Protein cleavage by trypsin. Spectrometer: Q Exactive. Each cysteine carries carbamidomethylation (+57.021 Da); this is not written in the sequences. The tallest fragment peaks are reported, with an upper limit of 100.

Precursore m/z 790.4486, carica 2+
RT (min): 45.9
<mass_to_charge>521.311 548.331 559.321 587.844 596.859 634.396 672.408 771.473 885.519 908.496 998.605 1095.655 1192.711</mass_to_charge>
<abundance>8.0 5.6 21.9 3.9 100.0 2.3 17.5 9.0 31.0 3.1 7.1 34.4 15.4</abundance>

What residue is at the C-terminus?
Arginine (R).

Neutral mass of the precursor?
The neutral mass is 1578.883 Da, from (m/z − 1.00728) × 2.

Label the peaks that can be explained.
559.321 (y5), 672.408 (y6), 771.473 (y7), 885.519 (y8), 998.605 (y9), 1095.655 (y10), 548.331 (y10++), 1192.711 (y11), 596.859 (y11++), 908.496 (b8), 521.311 (int(PPINV)), 634.396 (int(PPINVL))

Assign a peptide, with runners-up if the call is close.
(-17.03)-QIYPPINVLPSLSR (prob. 0.99)

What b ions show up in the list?
b8.

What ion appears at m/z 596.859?
The ion observed at m/z 596.859 is y11++. It represents the last 11 residues (PPINVLPSLSR), charge 2+.

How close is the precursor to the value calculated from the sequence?
From the calculated m/z, 790.4458, an error of +3.6 ppm follows.